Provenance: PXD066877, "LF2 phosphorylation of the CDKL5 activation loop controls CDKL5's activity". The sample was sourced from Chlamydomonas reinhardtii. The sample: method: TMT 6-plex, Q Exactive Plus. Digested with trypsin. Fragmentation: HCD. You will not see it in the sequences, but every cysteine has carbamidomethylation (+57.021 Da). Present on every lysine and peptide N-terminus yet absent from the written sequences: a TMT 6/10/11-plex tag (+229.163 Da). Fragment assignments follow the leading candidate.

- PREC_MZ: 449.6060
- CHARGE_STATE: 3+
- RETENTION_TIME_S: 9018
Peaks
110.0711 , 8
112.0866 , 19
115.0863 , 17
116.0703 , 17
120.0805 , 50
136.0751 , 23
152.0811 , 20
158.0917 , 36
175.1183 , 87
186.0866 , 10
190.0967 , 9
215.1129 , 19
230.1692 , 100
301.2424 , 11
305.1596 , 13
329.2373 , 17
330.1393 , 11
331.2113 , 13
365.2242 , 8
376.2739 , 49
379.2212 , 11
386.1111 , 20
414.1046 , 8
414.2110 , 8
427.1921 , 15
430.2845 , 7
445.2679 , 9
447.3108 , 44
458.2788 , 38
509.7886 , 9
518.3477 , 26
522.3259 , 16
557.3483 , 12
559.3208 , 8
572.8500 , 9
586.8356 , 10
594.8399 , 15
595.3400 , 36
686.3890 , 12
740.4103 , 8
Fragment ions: {"whole tag": 230.1692, "y1+": 175.1183, "b2+": 458.2788, "y1-NH3+": 158.0917, "Imm-R-NH3": 112.0866, "b1+": 329.2373, "b5++": 522.3259, "y3++": 331.2113, "b3+": 557.3483, "b4+": 686.3890, "a1+": 301.2424, "y6++": 509.7886, "y5++": 445.2679, "a2+": 430.2845}
Rank 1: VEVEKER
Confidence: 99%
Mods: only the fixed ones
Backbone bonds with an ion: 6 of 6
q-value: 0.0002
From protein: Cilia- and flagella-associated protein 58 (CFAP58, A8HUA1)
Protein positions: 342-348
Precursor neutral mass: 1345.796 Da
Order taken from the database: none